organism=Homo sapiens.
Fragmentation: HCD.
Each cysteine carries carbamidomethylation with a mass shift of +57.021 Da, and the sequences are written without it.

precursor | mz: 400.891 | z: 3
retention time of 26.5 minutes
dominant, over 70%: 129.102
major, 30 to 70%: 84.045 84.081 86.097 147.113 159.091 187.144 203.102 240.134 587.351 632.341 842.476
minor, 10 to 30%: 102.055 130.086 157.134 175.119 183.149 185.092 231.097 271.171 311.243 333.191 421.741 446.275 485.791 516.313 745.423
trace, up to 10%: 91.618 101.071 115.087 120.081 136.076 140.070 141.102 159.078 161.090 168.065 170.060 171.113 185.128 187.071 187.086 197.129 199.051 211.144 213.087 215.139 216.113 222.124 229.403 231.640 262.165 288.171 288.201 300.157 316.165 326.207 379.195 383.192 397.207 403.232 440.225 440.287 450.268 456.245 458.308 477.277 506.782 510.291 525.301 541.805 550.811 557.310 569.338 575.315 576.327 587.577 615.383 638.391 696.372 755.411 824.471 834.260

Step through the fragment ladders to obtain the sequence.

The precursor at m/z 400.891 with charge 3+ has a neutral mass of 1199.651 Da.

y ions in order from the C-terminus, measured from water plus a proton (19.018):
y1 147.113: +128.095 = K
y2 333.191: +186.078 = W
y3 446.275: +113.084 = L/I
y4 575.315: +129.040 = E
y5 632.341: +57.026 = G
y6 745.423: +113.082 = L/I
y7 842.476: +97.053 = P
From: last y ion; to: whole peptide (MH+); difference: 358.18 = a stretch of undetermined residues

b series from the N-terminal end, starting value H+ (1.007):
b2 231.097: +230.090 = maybe E + T, or M + V; order not shown
b4 456.245: +225.148 = maybe K + P; order not shown

Between the cleavages of b 231.097 and y 842.476, by the precursor mass: 128.09 = K

Putting the steps together: {230.090}KPLGELWK. This is not a full sequence. I and L are not distinguished.

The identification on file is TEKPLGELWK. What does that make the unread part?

TE accounts for the 230.090 gap (calc. 230.090).
Its calculated mass is 1199.655 Da, and the precursor gives 1199.651.

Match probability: 99%
Fragment matches: y1-H2O 129.10 | imm L/I 86.10 | y7 842.48 | imm E-H2O 84.05 | imm K-NH3 84.08 | imm W 159.09 | a2 203.10 | y1 147.11 | y5 632.34 | y2 333.19 | y3 446.28 | y1-NH3 130.09 | y8++ 485.79 | imm E 102.06 | y7++ 421.74 | b2 231.10 | y6 745.42 | internal LGE 300.16 | internal PLGEL 510.29 | internal PLGE 397.21 | y4-H2O 557.31 | b2-H2O 213.09 | y4 575.32 | b4 456.25 | y2-NH3 316.17 | y7-H2O 824.47 | y8-NH3++ 477.28 | internal PLGELW 696.37